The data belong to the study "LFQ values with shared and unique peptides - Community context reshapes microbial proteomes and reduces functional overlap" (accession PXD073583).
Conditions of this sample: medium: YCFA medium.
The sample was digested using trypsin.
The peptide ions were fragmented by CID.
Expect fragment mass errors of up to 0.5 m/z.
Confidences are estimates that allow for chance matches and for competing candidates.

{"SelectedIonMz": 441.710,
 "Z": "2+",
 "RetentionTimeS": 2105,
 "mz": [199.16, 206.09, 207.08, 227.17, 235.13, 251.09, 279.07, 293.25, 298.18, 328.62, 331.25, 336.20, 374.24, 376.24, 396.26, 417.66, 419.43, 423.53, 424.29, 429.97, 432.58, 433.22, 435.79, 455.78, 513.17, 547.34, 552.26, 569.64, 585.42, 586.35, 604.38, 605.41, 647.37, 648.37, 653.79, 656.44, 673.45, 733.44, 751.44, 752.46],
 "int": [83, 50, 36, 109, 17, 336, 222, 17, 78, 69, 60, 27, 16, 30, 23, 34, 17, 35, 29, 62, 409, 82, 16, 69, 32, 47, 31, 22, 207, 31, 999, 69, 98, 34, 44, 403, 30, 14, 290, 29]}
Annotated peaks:
331.25 → y3
547.34 → y5
604.38 → y6
751.44 → y7
376.24 → y7^2
279.07 → b2
336.20 → b3
552.26 → b5
733.44 → y7-H2O
251.09 → a2
432.58 → precursor-H2O^2
605.41 → y6 13C
752.46 → y7 13C
Matches: {"MFGTDGVR": "95%"}
Calculated monoisotopic mass: 881.4065 Da
Intensity explained: 60%
Backbone bonds with an ion: 4 of 7
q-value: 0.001
Protein match: Phosphoglucosamine mutase (glmM, C7G9K4)
Position in protein: 4-11
Taxon: Roseburia intestinalis
Neutral mass: 881.405 Da